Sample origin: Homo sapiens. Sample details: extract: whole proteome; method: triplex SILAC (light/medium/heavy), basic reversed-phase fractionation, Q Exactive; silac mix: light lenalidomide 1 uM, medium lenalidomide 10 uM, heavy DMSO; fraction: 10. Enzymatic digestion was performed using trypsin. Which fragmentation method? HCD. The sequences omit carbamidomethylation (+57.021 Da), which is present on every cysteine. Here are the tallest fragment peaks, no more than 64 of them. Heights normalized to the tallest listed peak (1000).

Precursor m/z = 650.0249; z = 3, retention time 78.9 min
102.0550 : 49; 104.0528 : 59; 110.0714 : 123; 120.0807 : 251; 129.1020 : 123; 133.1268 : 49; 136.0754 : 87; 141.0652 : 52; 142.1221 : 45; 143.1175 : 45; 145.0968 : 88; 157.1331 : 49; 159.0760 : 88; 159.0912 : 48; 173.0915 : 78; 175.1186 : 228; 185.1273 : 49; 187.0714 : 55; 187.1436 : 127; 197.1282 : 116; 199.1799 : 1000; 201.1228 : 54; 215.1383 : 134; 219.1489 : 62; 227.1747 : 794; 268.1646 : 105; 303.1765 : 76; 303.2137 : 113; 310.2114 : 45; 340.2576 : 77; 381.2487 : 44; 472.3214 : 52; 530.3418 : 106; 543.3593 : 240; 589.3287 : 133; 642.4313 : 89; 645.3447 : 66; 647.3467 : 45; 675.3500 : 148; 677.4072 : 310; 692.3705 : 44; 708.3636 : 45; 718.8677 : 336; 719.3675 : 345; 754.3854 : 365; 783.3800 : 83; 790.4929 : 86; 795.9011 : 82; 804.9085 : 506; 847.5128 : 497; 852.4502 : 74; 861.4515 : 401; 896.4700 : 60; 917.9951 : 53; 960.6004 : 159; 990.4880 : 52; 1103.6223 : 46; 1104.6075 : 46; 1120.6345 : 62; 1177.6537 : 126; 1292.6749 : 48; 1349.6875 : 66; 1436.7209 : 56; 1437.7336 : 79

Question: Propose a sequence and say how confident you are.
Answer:
* LLLTASGDGCLGIFNIKR | secure, 99%

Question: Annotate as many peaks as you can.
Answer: 199.1799 = a_2, 227.1747 = b_2, 804.9085 = y_15++, 847.5128 = y_7, 861.4515 = y_16++, 754.3854 = y_14++, 719.3675 = y_13++ isotope, 718.8677 = y_13++, 677.4072 = y_5, 120.0807 = imm F, 175.1186 = y_1, 960.6004 = y_8, 675.3500 = y_12++, 215.1383 = internal LT, 589.3287 = y_10++, 187.1436 = internal LT-CO, 1177.6537 = y_10, 197.1282 = internal LT-H2O, 303.2137 = y_2, 530.3418 = y_4, 159.0760 = internal AS, 145.0968 = internal TA-CO, 790.4929 = y_6, 795.9011 = y_15-H2O++, 1437.7336 = y_13 isotope, 173.0915 = internal TA, 340.2576 = b_3, 852.4502 = y_16-H2O++, 1349.6875 = y_12, 1120.6345 = y_9, 1436.7209 = y_13, 917.9951 = y_17++, 141.0652 = internal AS-H2O, 1292.6749 = y_11

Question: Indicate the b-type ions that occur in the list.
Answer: b2 and b3.

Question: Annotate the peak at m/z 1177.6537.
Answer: That's y_10 at m/z 1177.6537, in other words the last 10 residues (GCLGIFNIKR), charge 1+.

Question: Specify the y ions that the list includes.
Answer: y1, y2, y4, y5, y6, y7, y8, y9, y10, y11, y12, y13, y14, y15, y16 and y17.

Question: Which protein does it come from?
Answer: WD repeat-containing protein 55 (WDR55, Q9H6Y2), residues 182 to 199.